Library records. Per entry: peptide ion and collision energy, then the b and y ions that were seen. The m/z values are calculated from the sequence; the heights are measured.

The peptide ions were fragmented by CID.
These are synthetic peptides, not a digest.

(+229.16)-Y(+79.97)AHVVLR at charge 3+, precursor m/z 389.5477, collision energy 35
175.119 (Intensität 0.300) y1
288.203 (Intensität 0.150) y2
312.203 (Intensität 0.040) y5^2
341.152 (Intensität 1.000) b3^2
440.220 (Intensität 0.150) b5^2
473.200 (Intensität 0.020) b1
486.340 (Intensität 0.590) y4
496.762 (Intensität 0.080) b6^2
544.237 (Intensität 0.050) b2
681.296 (Intensität 0.150) b3
694.436 (Intensität 0.010) y6

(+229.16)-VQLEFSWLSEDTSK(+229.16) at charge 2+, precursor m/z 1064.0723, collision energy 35
329.239 (Intensität 0.170) b1
376.276 (Intensität 0.220) y1
457.297 (Intensität 0.500) b2
463.308 (Intensität 0.130) y2
504.774 (Intensität 0.010) y7^2
564.355 (Intensität 1.000) y3
570.381 (Intensität 0.370) b3
641.330 (Intensität 0.020) y9^2
679.382 (Intensität 0.280) y4
699.424 (Intensität 0.940) b4
808.425 (Intensität 0.170) y5
835.927 (Intensität 0.020) y12^2
846.492 (Intensität 0.570) b5
895.457 (Intensität 0.850) y6
899.957 (Intensität 0.080) y13^2
933.524 (Intensität 0.710) b6
1008.541 (Intensität 0.780) y7
1119.604 (Intensität 0.350) b7
1194.620 (Intensität 0.620) y8
1232.688 (Intensität 0.420) b8
1281.652 (Intensität 0.520) y9
1319.720 (Intensität 0.120) b9
1428.721 (Intensität 0.700) y10
1448.762 (Intensität 0.150) b10
1557.763 (Intensität 0.260) y11
1563.789 (Intensität 0.730) b11
1664.837 (Intensität 0.050) b12
1670.848 (Intensität 0.190) y12
1751.869 (Intensität 0.120) b13
1798.906 (Intensität 0.140) y13

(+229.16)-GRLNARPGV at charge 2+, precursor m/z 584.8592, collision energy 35
272.160 (Intensität 0.098) y3
287.192 (Intensität 0.012) b1
335.714 (Intensität 0.012) b4^2
371.232 (Intensität 0.012) b5^2
428.262 (Intensität 0.537) y4
441.767 (Intensität 0.146) y8^2
443.293 (Intensität 0.098) b2
449.283 (Intensität 1.000) b6^2
497.809 (Intensität 0.122) b7^2
499.299 (Intensität 0.073) y5
526.320 (Intensität 0.512) b8^2
556.377 (Intensität 0.134) b3
613.342 (Intensität 0.037) y6
670.420 (Intensität 0.049) b4
726.426 (Intensität 0.159) y7
741.457 (Intensität 0.037) b5
882.527 (Intensität 0.024) y8
897.558 (Intensität 0.049) b6
994.611 (Intensität 0.037) b7

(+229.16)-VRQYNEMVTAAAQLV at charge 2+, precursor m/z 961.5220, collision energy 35
485.340 (Intensität 0.010) b2
575.797 (Intensität 0.030) b7^2
625.332 (Intensität 0.070) b8^2
673.388 (Intensität 0.050) y7
675.856 (Intensität 0.130) b9^2
711.374 (Intensität 0.170) b10^2
746.893 (Intensität 0.300) b11^2
772.456 (Intensität 0.040) y8
776.462 (Intensität 0.010) b4
782.411 (Intensität 0.350) b12^2
797.406 (Intensität 0.010) y14^2
846.440 (Intensität 1.000) b13^2
890.505 (Intensität 0.040) b5
903.497 (Intensität 0.560) y9
1019.547 (Intensität 0.040) b6
1150.588 (Intensität 0.040) b7
1249.656 (Intensität 0.110) b8
1350.704 (Intensität 0.030) b9
1421.741 (Intensität 0.050) b10
1492.778 (Intensität 0.060) b11
1563.815 (Intensität 0.050) b12
1691.874 (Intensität 0.010) b13

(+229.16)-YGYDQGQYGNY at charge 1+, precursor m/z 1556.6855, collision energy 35
450.255 (Intensität 0.020) b2
613.318 (Intensität 0.080) b3
728.345 (Intensität 1.000) b4
829.348 (Intensität 0.020) y7
856.404 (Intensität 0.230) b5
913.425 (Intensität 0.140) b6
1041.484 (Intensität 0.580) b7
1164.459 (Intensität 0.040) y10
1204.547 (Intensität 0.510) b8
1261.569 (Intensität 0.230) b9
1375.612 (Intensität 0.550) b10

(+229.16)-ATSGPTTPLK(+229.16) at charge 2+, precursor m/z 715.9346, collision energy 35
301.207 (Intensität 0.190) b1
376.276 (Intensität 0.430) y1
402.255 (Intensität 0.170) b2
443.284 (Intensität 0.020) y6^2
489.360 (Intensität 0.240) y2
546.308 (Intensität 0.270) b4
586.413 (Intensität 1.000) y3
643.361 (Intensität 0.040) b5
687.460 (Intensität 0.170) y4
744.409 (Intensität 0.130) b6
788.508 (Intensität 0.050) y5
845.457 (Intensität 0.430) b7
885.561 (Intensität 0.390) y6
942.582 (Intensität 0.320) y7
1029.614 (Intensität 0.270) y8
1055.593 (Intensität 0.220) b9
1130.662 (Intensität 0.250) y9

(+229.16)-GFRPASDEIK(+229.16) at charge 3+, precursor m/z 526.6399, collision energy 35
188.642 (Intensität 0.010) y1^2
245.184 (Intensität 0.020) y2^2
287.192 (Intensität 0.030) b1
376.276 (Intensität 0.040) y1
379.729 (Intensität 0.030) b5^2
423.245 (Intensität 0.060) b6^2
434.260 (Intensität 0.060) b2
489.360 (Intensität 0.510) y2
545.280 (Intensität 0.300) b8^2
572.830 (Intensität 0.020) y8^2
590.361 (Intensität 0.060) b3
601.822 (Intensität 0.120) b9^2
618.402 (Intensität 1.000) y3
733.429 (Intensität 0.110) y4
820.461 (Intensität 0.080) y5
891.498 (Intensität 0.010) y6
960.510 (Intensität 0.030) b7
988.551 (Intensität 0.080) y7
1089.553 (Intensität 0.020) b8
1202.637 (Intensität 0.020) b9

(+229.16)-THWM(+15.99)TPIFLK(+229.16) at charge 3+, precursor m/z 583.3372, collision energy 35
318.718 (Intensität 0.020) y3^2
327.682 (Intensität 0.080) b3^2
331.218 (Intensität 0.020) b1
375.260 (Intensität 0.030) y4^2
376.276 (Intensität 0.580) y1
451.723 (Intensität 0.210) b5^2
468.277 (Intensität 0.360) b2
474.310 (Intensität 0.080) y6^2
489.360 (Intensität 0.570) y2
500.250 (Intensität 0.080) b6^2
547.828 (Intensität 0.270) y7^2
556.792 (Intensität 0.940) b7^2
630.326 (Intensität 0.500) b8^2
636.428 (Intensität 1.000) y3
640.867 (Intensität 0.040) y8^2
654.356 (Intensität 0.140) b3
686.868 (Intensität 0.250) b9^2
749.512 (Intensität 0.180) y4
801.392 (Intensität 0.120) b4
846.565 (Intensität 0.470) y5
902.439 (Intensität 0.280) b5
947.613 (Intensität 0.110) y6

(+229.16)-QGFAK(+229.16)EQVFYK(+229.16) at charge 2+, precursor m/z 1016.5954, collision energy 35
358.229 (Intensität 0.210) b1
376.276 (Intensität 0.430) y1
415.250 (Intensität 0.100) b2
495.810 (Intensität 0.010) b5^2
539.339 (Intensität 0.740) y2
560.332 (Intensität 0.050) b6^2
562.319 (Intensität 0.270) b3
624.361 (Intensität 0.250) b7^2
633.356 (Intensität 0.160) b4
673.895 (Intensität 0.210) b8^2
686.407 (Intensität 1.000) y3
700.421 (Intensität 0.170) y7^2
735.940 (Intensität 0.140) y8^2
747.429 (Intensität 0.490) b9^2
785.476 (Intensität 0.380) y4
809.474 (Intensität 0.090) y9^2
828.961 (Intensität 0.150) b10^2
837.985 (Intensität 0.920) y10^2
913.534 (Intensität 0.520) y5
990.614 (Intensität 0.430) b5
1042.577 (Intensität 0.340) y6
1119.656 (Intensität 0.620) b6
1247.715 (Intensität 0.520) b7
1346.783 (Intensität 0.850) b8
1399.835 (Intensität 0.260) y7
1470.872 (Intensität 0.340) y8
1493.852 (Intensität 0.640) b9
1617.940 (Intensität 0.120) y9
1656.915 (Intensität 0.520) b10
1674.962 (Intensität 0.500) y10